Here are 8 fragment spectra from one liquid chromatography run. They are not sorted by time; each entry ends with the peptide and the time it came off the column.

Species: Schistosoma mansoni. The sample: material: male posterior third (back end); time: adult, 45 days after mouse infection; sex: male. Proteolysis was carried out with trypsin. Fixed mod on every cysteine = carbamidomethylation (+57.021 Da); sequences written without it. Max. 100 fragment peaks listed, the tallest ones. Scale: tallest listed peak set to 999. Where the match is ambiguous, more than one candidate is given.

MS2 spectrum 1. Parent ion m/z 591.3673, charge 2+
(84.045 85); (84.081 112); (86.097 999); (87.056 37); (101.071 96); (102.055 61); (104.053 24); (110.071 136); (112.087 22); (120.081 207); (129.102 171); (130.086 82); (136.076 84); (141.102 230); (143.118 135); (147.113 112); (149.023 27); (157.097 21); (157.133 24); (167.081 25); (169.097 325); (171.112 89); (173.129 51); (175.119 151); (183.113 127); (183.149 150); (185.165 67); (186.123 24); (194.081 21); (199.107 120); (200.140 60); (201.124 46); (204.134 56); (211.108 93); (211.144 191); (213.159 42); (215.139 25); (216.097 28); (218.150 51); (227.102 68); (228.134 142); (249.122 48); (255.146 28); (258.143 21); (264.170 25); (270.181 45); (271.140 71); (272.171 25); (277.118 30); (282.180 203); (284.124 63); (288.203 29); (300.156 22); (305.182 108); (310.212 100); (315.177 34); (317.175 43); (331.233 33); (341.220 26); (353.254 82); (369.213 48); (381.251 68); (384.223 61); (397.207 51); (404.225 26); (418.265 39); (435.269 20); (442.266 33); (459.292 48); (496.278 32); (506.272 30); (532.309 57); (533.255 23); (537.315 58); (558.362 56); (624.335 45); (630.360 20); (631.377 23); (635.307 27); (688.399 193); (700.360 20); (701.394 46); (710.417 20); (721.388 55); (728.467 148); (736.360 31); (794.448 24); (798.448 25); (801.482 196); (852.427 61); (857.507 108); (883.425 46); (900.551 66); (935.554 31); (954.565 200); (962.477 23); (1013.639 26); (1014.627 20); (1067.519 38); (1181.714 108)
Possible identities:
1) APLVIGVNLTGK: secure
Fragment matches: {"immonium L/I": 86.10, "b2": 169.10, "a2": 141.10, "b3": 282.18, "y8": 801.48, "y7": 688.40, "y1-H2O": 129.10, "y1": 147.11, "immonium K-NH3": 84.08, "y3": 305.18, "int. PLV": 310.21, "a4": 353.25, "y1-NH3": 130.09, "int. GVN": 271.14, "b4": 381.25, "y9": 900.55, "int. IGVN": 384.22, "y5": 532.31, "y2": 204.13, "int. VIG": 270.18, "y4": 418.27, "immonium N": 87.06, "y9-NH3^2+": 442.27, "y10": 1013.64, "b3-H2O": 264.17, "y2-H2O": 186.12, "y6": 631.38}
Likely also present: LNPEGLVQLAK (2+, m/z 591.35): y2 218.15, b2 228.13, y3 331.23, y4 459.29, y5 558.36, b6 624.34, y7 728.47, y8 857.51, y9 954.57
Elution time: 105.6 minutes

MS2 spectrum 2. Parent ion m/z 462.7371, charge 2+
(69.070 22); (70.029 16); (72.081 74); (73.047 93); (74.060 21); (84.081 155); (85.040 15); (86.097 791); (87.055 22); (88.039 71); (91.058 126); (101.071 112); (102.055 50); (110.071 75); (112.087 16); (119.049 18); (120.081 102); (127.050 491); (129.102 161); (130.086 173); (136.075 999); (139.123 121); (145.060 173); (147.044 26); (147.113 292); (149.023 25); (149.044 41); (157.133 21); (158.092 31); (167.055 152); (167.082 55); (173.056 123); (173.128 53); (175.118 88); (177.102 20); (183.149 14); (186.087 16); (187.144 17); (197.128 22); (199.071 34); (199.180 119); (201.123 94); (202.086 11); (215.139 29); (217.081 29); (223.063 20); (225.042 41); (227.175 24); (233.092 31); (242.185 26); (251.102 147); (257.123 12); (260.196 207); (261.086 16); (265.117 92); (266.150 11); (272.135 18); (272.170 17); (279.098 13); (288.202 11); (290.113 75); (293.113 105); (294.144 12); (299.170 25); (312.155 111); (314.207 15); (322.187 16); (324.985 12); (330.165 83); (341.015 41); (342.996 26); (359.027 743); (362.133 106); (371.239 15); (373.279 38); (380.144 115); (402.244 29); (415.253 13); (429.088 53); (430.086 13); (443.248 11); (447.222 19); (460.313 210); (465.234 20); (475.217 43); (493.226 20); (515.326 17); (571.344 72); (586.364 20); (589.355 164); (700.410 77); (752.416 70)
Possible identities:
1) GDYESLIK: secure
Fragment matches: {"immonium Y": 136.08, "immonium L/I": 86.10, "y1": 147.11, "y4": 460.31, "y2": 260.20, "a2": 145.06, "y1-NH3": 130.09, "y5": 589.36, "y1-H2O": 129.10, "immonium K-NH3": 84.08, "b2": 173.06, "int. YES": 380.14, "int. ESL-H2O": 312.16, "int. YES-H2O": 362.13, "int. ESL": 330.17, "y5-H2O": 571.34, "immonium D": 88.04, "y6": 752.42, "immonium E": 102.06, "y3": 373.28, "y2-H2O": 242.19, "int. YESL": 493.23, "int. SLI": 314.21, "int. ESLI": 443.25}
Elution time: 60.7 minutes

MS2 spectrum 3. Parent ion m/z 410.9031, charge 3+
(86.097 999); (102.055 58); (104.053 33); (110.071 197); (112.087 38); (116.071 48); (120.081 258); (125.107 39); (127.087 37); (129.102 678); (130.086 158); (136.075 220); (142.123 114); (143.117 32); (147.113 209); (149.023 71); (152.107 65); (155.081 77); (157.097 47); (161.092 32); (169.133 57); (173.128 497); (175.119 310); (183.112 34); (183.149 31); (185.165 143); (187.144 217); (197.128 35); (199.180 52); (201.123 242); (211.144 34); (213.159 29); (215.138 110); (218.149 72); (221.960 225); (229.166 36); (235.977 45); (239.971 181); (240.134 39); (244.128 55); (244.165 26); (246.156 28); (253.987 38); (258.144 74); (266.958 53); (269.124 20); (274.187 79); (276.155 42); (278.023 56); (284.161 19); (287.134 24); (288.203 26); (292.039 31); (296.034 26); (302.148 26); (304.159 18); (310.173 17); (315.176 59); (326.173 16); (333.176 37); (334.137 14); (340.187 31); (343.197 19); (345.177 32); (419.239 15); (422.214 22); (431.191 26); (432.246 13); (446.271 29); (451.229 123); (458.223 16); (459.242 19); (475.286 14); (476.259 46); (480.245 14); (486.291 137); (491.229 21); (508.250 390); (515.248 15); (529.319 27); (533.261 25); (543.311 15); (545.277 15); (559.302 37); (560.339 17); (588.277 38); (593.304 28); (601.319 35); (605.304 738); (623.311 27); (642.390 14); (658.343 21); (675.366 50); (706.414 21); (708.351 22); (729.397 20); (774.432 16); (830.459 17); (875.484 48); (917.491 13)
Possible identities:
1) VLTSTKDPLEK: secure
Fragment matches: {"immonium L/I": 86.10, "y1-H2O": 129.10, "y1": 147.11, "y1-NH3": 130.09, "a2": 185.17, "y4": 486.29, "y2-H2O": 258.14, "immonium E": 102.06, "y2": 276.16, "y5": 601.32, "int. TKD": 345.18, "y9^3+": 340.19, "b2": 213.16, "y7": 830.46, "int. DPL": 326.17, "y8": 917.49}
Elution time: 33.3 minutes

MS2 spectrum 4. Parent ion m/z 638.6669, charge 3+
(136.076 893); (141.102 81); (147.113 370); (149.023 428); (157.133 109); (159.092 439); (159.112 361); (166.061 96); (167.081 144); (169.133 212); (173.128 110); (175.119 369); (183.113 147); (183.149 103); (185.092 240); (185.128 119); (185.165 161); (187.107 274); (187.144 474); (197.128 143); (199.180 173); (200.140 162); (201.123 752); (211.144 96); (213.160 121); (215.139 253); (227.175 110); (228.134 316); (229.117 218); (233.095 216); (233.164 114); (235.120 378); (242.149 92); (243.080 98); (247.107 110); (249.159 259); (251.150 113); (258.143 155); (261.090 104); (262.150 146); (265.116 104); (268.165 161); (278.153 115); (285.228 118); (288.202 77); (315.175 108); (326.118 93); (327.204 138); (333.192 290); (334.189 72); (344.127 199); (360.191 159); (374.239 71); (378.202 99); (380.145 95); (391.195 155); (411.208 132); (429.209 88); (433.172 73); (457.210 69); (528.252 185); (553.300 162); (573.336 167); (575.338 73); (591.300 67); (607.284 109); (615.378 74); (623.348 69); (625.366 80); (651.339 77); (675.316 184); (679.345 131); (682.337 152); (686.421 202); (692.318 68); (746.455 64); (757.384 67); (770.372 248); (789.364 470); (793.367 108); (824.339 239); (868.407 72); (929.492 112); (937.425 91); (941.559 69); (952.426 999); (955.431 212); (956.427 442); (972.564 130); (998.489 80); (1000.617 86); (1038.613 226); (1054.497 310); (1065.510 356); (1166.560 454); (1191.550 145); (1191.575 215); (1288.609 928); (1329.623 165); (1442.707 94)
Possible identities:
1) VSVINLPHVSGEWYWK: secure
Fragment matches: {"y10": 1288.61, "immonium Y": 136.08, "immonium W": 159.09, "y1": 147.11, "a2": 159.11, "y8": 1054.50, "y2": 333.19, "b2": 187.11, "y7": 955.43, "b3-H2O": 268.17, "y4": 682.34, "y9": 1191.55, "int. VIN": 327.20, "int. PHVSGE": 607.28, "y5-H2O": 793.37, "y7-H2O": 937.43, "int. PHV": 334.19, "b9-H2O": 941.56}
Elution time: 147.8 minutes

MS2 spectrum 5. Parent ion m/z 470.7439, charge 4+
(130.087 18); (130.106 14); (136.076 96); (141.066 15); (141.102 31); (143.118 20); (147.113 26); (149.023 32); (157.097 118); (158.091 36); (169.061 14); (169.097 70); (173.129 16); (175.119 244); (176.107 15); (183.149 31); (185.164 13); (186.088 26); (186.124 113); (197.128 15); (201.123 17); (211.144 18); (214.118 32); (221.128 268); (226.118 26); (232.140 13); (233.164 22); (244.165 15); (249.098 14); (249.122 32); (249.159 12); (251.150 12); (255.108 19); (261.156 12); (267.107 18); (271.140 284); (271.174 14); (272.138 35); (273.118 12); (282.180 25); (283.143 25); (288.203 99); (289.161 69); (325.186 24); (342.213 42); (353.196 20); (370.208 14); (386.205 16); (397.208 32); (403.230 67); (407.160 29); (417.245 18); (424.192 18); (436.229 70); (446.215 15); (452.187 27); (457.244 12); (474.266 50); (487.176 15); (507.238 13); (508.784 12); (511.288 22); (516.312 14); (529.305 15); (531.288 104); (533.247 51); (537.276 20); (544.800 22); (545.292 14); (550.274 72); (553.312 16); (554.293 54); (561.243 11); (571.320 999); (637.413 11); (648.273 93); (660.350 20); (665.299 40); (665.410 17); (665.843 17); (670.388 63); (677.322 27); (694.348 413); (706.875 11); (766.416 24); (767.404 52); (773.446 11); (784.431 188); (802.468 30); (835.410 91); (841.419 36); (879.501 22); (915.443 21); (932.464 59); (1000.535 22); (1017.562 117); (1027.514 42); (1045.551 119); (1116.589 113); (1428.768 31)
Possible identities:
1) ANEHLNRPLAVDNFNR: secure
Fragment matches: {"y1": 175.12, "b9": 1045.55, "a9": 1017.56, "b10": 1116.59, "y5-NH3": 648.27, "b7": 835.41, "y4": 550.27, "y3": 436.23, "y2": 289.16, "b8": 932.46, "y4-NH3": 533.25, "y5": 665.30, "a2": 158.09, "y2-NH3": 272.14, "y12": 1428.77, "b4": 452.19, "b2": 186.09, "int. PLA": 282.18, "b5^2+": 283.14, "b8-NH3": 915.44, "a4": 424.19, "b12^2+": 665.84, "b2-NH3": 169.06}
Likely also present: GVNVPALDR (2+, m/z 470.76): b2 157.10, b3 271.14, b4 370.21, y3 403.23, y4 474.27, y5 571.32, y6 670.39, y7 784.43
Elution time: 55.2 minutes

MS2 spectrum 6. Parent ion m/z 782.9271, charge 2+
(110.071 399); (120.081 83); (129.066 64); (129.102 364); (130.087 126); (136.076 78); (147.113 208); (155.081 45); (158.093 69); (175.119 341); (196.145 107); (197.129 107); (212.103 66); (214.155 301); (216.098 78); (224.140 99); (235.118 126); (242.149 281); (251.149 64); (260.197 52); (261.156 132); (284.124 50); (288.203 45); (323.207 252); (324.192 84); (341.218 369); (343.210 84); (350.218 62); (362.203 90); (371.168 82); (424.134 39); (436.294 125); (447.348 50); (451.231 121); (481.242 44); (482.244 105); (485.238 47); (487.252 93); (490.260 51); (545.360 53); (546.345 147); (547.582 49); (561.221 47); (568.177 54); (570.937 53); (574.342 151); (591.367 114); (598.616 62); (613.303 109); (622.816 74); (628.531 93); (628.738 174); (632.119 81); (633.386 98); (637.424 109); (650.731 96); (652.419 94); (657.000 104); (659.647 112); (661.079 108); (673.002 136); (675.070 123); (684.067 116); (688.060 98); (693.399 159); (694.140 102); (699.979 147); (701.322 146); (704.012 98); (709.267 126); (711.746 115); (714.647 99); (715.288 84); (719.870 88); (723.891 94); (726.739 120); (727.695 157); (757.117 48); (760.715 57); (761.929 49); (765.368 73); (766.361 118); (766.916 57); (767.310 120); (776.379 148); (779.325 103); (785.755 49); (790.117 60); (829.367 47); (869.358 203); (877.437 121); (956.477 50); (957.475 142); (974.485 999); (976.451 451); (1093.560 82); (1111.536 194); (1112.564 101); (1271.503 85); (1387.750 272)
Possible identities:
1) QIVIHPTASQQTNK: secure
Fragment matches: {"y9": 974.49, "immonium H": 110.07, "b3": 341.22, "y1-H2O": 129.10, "a2": 214.16, "b2": 242.15, "b3-H2O": 323.21, "y1": 147.11, "y10": 1111.54, "b5-NH3": 574.34, "y7": 776.38, "y9-NH3": 957.48, "y2": 261.16, "y1-NH3": 130.09, "b4-H2O": 436.29, "y8": 877.44, "b5": 591.37, "b2-H2O": 224.14, "y3": 362.20, "b3-NH3": 324.19, "int. VIH": 350.22, "y4": 490.26, "y9-H2O": 956.48, "int. PTASQ": 485.24}
Elution time: 25.9 minutes

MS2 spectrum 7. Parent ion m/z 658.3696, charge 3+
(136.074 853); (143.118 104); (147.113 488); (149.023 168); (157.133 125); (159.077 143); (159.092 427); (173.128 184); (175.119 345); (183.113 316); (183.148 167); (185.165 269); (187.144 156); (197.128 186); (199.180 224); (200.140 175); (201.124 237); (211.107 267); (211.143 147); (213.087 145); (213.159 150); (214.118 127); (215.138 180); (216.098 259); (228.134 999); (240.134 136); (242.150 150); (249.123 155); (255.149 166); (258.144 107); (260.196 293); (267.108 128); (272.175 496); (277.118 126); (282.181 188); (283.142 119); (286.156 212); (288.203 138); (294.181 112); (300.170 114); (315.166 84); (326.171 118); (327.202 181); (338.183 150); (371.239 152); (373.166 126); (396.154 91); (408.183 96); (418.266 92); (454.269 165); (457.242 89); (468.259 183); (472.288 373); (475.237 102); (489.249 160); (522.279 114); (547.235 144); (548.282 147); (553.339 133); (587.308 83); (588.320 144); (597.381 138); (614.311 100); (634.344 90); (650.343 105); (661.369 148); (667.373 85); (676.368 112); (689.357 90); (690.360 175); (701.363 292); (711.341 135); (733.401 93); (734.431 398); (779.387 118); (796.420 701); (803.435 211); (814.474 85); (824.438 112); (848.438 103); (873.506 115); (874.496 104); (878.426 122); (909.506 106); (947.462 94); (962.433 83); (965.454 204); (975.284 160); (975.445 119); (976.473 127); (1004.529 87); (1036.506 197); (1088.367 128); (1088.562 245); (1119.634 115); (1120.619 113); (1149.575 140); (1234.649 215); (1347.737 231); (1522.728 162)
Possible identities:
1) LNVWILDGNTIHSHLLK: secure
Fragment matches: {"b2": 228.13, "y1": 147.11, "immonium W": 159.09, "y6": 734.43, "y2": 260.20, "b2-NH3": 211.11, "y12": 1347.74, "y11": 1234.65, "b3": 327.20, "a2": 200.14, "y3^2+": 187.14, "int. IHS": 338.18, "y10": 1119.63, "int. IHSH": 475.24}
Elution time: 134.5 minutes

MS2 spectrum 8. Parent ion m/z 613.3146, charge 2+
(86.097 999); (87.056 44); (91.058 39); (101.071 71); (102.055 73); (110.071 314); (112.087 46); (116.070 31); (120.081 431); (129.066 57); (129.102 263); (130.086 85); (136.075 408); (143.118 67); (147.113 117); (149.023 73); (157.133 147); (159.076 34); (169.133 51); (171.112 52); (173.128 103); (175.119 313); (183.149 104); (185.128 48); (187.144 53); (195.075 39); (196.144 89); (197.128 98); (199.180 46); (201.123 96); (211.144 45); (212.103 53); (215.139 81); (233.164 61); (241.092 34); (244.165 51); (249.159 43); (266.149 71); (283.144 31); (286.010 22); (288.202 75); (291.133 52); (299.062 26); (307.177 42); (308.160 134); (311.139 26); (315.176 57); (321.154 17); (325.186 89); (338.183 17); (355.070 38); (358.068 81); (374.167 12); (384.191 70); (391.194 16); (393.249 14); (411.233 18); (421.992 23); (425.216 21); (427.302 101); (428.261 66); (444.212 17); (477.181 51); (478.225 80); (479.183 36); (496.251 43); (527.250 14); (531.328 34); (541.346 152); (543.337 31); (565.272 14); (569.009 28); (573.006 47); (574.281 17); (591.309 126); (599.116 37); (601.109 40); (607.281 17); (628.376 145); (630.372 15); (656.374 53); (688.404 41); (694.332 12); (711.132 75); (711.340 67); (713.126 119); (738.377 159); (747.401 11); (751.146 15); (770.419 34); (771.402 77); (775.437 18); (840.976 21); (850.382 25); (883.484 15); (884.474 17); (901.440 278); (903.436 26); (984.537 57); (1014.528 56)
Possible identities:
1) NPIYFLSTDR: secure
Fragment matches: {"immonium L/I": 86.10, "immonium F": 120.08, "immonium Y": 136.08, "y1": 175.12, "y7": 901.44, "y6": 738.38, "b3-NH3": 308.16, "y5": 591.31, "int. PI-CO": 183.15, "int. LS-CO": 173.13, "int. LS": 201.12, "b3": 325.19, "y4": 478.23, "y8": 1014.53, "b2": 212.10, "immonium R-NH3": 112.09, "int. PI": 211.14, "a1": 87.06, "b3-H2O": 307.18, "b2-NH3": 195.08, "int. YF-CO": 283.14, "int. YF": 311.14, "y5-NH3": 574.28, "y3": 391.19, "y3-NH3": 374.17}
Elution time: 100.0 minutes